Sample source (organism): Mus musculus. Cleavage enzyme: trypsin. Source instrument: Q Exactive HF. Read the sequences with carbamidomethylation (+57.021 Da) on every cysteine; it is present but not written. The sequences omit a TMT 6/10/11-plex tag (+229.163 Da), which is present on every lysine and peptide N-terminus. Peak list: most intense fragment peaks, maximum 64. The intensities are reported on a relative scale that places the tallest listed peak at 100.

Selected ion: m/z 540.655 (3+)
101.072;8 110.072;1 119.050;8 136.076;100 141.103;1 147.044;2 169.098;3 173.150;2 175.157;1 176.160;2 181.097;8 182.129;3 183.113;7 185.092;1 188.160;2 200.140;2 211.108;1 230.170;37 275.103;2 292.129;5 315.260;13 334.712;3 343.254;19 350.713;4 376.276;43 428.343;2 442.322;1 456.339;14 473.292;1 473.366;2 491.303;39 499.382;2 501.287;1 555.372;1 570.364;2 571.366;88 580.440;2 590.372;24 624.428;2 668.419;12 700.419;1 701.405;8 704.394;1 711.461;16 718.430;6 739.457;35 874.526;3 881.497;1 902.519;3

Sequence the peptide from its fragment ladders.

With a charge of 3+, the precursor at m/z 540.655 amounts to 1618.943 Da as a neutral molecule.

y-ion ladder, read starting at the C-terminus, from H2O plus a proton (19.018):
y1 376.276: +357.258 = K(+229.16)
y2 491.303: +115.027 = D
y3 590.372: +99.069 = V
y4 718.430: +128.058 = Q
y5 881.497: +163.067 = Y
Between the last y ion and the whole peptide (MH+): 738.45 = a gap, left open

With a proton (1.007) as the starting point, the b ladder from the N-terminus reads:
b1 343.254: +342.247 = L/I with the terminal +229.16
b2 456.339: +113.085 = L/I
b3 571.366: +115.027 = D
b4 668.419: +97.053 = P
b5 739.457: +71.038 = A
b6 902.519: +163.062 = Y

The assignment is ILDPAYQVDK, and calculation gives its mass as 1618.934 Da. Caveat: nothing in these steps tells L from I.

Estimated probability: 99%
Explained peaks: 376.276 y1 | 491.303 y2 | 590.372 y3 | 718.430 y4 | 881.497 y5 | 343.254 b1 | 456.339 b2 | 571.366 b3 | 668.419 b4 | 739.457 b5 | 902.519 b6 | 473.292 y2-H2O | 700.419 y4-H2O | 701.405 y4-NH3 | 350.713 y4-H2O 2+ | 315.260 a1 | 428.343 a2 | 711.461 a5 | 874.526 a6 | 141.103 PA-CO internal | 169.098 PA internal | 292.129 YQ internal | 101.072 immonium Q | 136.076 immonium Y | 230.170 cleaved tag